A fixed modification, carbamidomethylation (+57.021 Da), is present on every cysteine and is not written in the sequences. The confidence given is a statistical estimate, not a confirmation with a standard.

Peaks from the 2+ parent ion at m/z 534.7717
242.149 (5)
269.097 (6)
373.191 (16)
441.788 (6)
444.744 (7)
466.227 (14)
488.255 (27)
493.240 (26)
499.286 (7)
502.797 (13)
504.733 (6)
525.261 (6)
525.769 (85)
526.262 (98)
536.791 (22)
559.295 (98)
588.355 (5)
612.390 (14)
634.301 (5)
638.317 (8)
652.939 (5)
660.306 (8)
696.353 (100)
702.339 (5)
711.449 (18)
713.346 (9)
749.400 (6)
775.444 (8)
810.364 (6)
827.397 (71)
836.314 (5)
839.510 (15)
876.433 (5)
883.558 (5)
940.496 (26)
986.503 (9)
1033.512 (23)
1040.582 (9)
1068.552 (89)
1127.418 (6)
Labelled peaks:
y4: 488.255
y5: 559.295
y6: 696.353
y7: 827.397
y8: 940.496
b2: 242.149
b3: 373.191
y7-NH3: 810.364
precursor-H2O++: 525.769
precursor-NH3++: 526.262
Possible sequences: {"QLMHANAQR": "near certain"}
Mods: none; Molecular formula: C43H73N17O13S; Intensity explained: 59%; Bond coverage: 5 of 8; Protein: Gamma-interferon-inducible lysosomal thiol reductase (IFI30, P13284); Position in protein: 186-194; Protein's organism: Homo sapiens; Measured neutral mass: 1067.529 Da; Cleavage: one end was not made by the enzyme; Order not fixed by the main ion series: N6-R9

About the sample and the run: The sample originates from Homo sapiens. Proteolytic enzyme: trypsin. The measurements were made on maXis.